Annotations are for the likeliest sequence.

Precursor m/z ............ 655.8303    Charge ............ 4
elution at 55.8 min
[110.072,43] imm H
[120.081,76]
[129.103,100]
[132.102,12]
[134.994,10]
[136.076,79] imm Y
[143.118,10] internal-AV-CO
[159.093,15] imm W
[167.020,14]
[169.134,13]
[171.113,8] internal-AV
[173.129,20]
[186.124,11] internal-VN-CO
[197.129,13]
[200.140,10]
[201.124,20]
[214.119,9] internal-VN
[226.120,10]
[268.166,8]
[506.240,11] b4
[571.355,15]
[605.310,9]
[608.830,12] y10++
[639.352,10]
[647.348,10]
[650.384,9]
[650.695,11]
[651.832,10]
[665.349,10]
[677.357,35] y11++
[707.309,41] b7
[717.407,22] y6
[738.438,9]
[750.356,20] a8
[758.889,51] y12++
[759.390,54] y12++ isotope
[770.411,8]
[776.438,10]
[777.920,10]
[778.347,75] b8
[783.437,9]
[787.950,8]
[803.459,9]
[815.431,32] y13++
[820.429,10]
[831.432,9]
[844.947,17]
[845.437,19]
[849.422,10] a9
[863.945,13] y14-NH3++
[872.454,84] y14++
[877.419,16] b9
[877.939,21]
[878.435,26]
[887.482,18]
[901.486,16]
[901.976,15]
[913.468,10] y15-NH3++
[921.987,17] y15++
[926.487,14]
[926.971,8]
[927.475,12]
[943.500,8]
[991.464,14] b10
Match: RDAYSGGAVNLYHVREDGWIRVS
How sure: 90%
Formula: C115H174N36O35
Calculated mass: 2619.2942 Da
Backbone bonds with an ion: 9 of 22
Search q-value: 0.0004
Order not fixed by the main ion series: R1-Y4, S5-G7, V14-D17, G18-S23

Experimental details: Species listed for the study: Escherichia coli and Homo sapiens. Experimental condition: strain: A549; material: cells. No protease digestion was performed before the peptides were measured. Instrument: Orbitrap Exploris 480, HCD.